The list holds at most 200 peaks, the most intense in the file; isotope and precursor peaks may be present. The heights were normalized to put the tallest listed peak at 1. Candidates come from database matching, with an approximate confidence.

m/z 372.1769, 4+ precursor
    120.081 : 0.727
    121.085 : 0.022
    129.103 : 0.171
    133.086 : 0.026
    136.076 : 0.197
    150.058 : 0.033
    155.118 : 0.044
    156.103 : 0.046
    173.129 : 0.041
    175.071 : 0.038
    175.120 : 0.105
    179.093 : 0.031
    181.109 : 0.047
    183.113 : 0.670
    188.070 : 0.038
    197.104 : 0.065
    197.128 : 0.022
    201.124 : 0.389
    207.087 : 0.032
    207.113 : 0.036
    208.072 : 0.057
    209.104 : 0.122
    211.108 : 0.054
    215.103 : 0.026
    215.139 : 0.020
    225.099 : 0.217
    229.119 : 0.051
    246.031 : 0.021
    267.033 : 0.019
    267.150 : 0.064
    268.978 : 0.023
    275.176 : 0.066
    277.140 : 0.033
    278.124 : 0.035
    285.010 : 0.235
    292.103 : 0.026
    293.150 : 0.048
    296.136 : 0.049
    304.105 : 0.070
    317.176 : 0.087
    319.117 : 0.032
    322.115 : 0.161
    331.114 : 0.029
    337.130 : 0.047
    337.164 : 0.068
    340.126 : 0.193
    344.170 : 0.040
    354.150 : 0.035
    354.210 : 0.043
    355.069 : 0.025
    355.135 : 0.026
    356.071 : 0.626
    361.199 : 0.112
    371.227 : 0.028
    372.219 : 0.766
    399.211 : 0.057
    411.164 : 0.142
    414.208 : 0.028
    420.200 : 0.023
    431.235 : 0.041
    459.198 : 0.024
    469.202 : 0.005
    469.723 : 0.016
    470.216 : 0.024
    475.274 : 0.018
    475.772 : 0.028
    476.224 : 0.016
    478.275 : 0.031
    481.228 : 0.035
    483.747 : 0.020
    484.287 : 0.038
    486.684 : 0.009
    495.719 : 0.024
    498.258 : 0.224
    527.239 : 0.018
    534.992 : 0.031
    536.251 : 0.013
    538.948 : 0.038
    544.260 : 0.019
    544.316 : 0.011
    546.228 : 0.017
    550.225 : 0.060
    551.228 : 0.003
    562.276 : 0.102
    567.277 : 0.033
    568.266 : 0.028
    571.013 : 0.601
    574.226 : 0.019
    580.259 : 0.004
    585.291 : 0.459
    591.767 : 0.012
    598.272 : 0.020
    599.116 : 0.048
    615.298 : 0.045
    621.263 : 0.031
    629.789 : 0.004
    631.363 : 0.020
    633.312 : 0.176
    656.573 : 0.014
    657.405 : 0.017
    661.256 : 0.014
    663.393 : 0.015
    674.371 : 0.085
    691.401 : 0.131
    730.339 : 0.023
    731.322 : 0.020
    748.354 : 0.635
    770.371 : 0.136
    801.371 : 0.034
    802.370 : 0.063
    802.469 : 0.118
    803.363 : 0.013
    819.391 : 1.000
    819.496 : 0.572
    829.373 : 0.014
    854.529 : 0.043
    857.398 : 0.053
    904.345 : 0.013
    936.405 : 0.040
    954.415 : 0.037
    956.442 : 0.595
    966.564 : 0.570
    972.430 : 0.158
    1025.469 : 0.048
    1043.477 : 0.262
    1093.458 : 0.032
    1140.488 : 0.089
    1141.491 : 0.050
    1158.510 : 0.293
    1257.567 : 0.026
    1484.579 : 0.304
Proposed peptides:
- VEVDSHAYSHRW (prob. 99%)
Modifications: none | Molecular formula: C66H92N20O20 | Monoisotopic mass: 1484.6797 Da | Precursor mass error: -0.8 ppm | Bonds covered: 9 of 11 | Organism: Homo sapiens | Order taken from the database: V1-E2, R11-W12
Interpreted peaks: 819.391 = y6, 748.354 = y5, 956.442 = y7, 585.291 = y4, 201.124 = a2, 1158.510 = y9, 1043.477 = y8, 498.258 = y3, 136.076 = immonium Y, 340.126 = int DSH, 322.115 = int DSH-H2O, 411.164 = int DSHA, 361.199 = y2, 802.370 = y6-NH3, 211.108 = b2-H2O, 229.119 = b2, 296.136 = int SHA, 1025.469 = y8-H2O, 293.150 = y4++, 344.170 = y2-NH3, 278.124 = int SHA-H2O, 481.228 = y3-NH3, 567.277 = y4-H2O, 568.266 = y4-NH3, 1257.567 = y10, 459.198 = int SHAY, 470.216 = y7-NH3++, 730.339 = y5-H2O, 731.322 = y5-NH3, 544.260 = int YSHR, 469.723 = y7-H2O++

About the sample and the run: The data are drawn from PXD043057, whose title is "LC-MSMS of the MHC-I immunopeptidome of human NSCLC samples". The sample originates from Homo sapiens. Conditions of this sample: material: lung tumor tissue; clinical group: non-small cell lung carcinoma; extract: MHC class I immunoprecipitation (W6/32), eluted peptides. Digestion: none; peptides measured without protease treatment. Spectrometer: orbitrap.